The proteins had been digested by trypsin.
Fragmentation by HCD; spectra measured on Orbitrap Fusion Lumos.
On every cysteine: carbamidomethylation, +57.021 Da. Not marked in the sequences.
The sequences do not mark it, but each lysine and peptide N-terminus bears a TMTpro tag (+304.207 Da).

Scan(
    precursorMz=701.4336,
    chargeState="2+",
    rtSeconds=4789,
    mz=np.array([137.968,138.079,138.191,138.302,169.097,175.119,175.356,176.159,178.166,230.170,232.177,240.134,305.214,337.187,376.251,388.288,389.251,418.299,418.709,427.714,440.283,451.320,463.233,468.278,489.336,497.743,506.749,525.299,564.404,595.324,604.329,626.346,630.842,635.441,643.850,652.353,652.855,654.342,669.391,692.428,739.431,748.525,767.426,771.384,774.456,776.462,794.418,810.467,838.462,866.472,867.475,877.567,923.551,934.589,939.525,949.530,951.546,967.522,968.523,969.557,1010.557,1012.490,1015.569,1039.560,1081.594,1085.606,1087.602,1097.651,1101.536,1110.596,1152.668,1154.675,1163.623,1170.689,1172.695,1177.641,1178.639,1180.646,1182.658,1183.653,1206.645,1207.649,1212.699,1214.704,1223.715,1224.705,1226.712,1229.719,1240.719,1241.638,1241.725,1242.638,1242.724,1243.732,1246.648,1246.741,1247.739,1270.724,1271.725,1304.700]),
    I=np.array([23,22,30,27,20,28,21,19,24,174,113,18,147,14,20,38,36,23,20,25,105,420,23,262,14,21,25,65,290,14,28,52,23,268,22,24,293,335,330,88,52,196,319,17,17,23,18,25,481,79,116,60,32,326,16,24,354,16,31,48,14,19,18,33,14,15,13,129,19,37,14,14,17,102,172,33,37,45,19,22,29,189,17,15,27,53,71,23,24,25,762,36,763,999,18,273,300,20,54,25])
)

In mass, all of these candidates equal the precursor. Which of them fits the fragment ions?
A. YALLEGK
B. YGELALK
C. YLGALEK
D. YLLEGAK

B, peptide YGELALK.

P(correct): 0.99
Ion assignments: 305.214 intact tag | 440.283 a1 | 451.320 y1 | 468.278 b1 | 525.299 b2 | 564.404 y2 | 626.346 a3 | 635.441 y3 | 654.342 b3 | 692.428 precursor-H2O^2 | 739.431 a4 | 748.525 y4 | 767.426 b4 | 810.467 a5 | 838.462 b5 | 877.567 y5 | 923.551 a6 | 934.589 y6 | 951.546 b6